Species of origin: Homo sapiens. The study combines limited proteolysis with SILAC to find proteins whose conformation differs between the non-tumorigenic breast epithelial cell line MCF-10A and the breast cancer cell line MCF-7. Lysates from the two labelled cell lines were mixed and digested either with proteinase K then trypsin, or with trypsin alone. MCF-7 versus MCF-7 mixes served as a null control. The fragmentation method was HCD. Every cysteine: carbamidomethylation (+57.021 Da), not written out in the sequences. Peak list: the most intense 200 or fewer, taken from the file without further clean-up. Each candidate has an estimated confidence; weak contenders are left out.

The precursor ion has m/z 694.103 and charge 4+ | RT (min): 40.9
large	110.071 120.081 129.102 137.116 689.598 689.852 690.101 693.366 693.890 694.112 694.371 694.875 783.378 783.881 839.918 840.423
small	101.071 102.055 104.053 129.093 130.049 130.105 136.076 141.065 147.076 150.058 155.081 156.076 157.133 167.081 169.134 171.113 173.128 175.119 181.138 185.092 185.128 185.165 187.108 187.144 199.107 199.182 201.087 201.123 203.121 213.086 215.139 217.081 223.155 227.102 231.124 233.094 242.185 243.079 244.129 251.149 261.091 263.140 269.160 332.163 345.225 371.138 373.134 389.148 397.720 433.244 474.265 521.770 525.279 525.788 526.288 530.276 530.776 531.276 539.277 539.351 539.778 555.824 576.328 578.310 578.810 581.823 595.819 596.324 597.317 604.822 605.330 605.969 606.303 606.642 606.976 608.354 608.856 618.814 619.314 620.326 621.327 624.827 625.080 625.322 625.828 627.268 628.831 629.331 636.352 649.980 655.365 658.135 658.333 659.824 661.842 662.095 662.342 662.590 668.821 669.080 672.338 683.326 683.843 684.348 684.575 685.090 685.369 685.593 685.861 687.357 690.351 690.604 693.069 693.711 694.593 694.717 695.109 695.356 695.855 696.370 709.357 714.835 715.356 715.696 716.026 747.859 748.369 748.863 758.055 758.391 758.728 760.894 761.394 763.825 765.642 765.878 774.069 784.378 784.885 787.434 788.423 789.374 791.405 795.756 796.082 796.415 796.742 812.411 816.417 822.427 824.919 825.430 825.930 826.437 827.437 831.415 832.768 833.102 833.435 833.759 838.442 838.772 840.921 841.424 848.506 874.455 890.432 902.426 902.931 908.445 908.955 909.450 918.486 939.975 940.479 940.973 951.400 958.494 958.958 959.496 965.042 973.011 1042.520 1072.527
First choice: EMQLKEAKHIAEEADRKYEEVAR - confident, 99%
PTMs: none
Formula: C118H193N35O40S
Protein match: Tropomyosin alpha-4 chain (TPM4, P67936)
Location: 109-131
Organism: Homo sapiens
Order not shown by the fragments: A7-K8, A14-D15, K17-E19, V21-A22
Fragment ions: 783.378: y13²⁺, 783.881: y13²⁺ M+1, 689.852: precursor-NH3⁴⁺, 690.101: precursor-NH3⁴⁺ M+1, 840.423: y14²⁺ M+1, 689.598: precursor-H2O⁴⁺, 839.918: y14²⁺, 110.071: Imm-H, 784.378: y13²⁺ M+2, 136.076: Imm-Y, 605.969: y15³⁺, 690.351: precursor-NH3⁴⁺ M+2, 101.071: Imm-Q, 908.445: y15²⁺, 371.138: b3-H2O, 747.859: y12²⁺, 758.391: y19³⁺ M+1, 606.303: y15³⁺ M+1, 758.055: y19³⁺, 940.479: b16²⁺, 539.277: b9-H2O²⁺, 175.119: y1, 795.756: y20³⁺, 233.094: a2, 525.788: y8²⁺, 715.356: y18³⁺, 840.921: y14²⁺ M+2, 606.642: y15³⁺ M+2, 683.326: y11²⁺, 102.055: a1, 526.288: y8²⁺ M+1, 157.133: int. IA-CO, 389.148: b3, 595.819: b10-H2O²⁺, 104.053: Imm-M, 539.778: b9-H2O²⁺ M+1, 604.822: b10²⁺, 758.728: y19³⁺ M+2, 662.095: y22⁴⁺ M+1, 662.342: y22⁴⁺ M+2, 171.113: int. VA, 661.842: y22⁴⁺, 618.814: y10²⁺, 185.128: int. IA, 831.415: y14-NH3²⁺, 619.314: y10²⁺ M+1, 243.079: b2-H2O, 690.604: precursor-NH3⁴⁺ M+3, 606.976: y15³⁺ M+3, 838.442: y21³⁺, 242.185: int. LK, 251.149: int. HI, 201.087: int. EA, 784.885: y13²⁺ M+3, 223.155: int. HI-CO, 715.696: y18³⁺ M+1, 838.772: y21³⁺ M+1, 841.424: y14²⁺ M+3, 958.494: b8, 474.265: y4, 261.091: b2, 662.590: y22⁴⁺ M+3, 940.973: b16²⁺ M+1, 596.324: b10-H2O²⁺ M+1, 1072.527: y18²⁺, 716.026: y18³⁺ M+2, 672.338: y17³⁺, 345.225: y3, 959.496: b8 M+1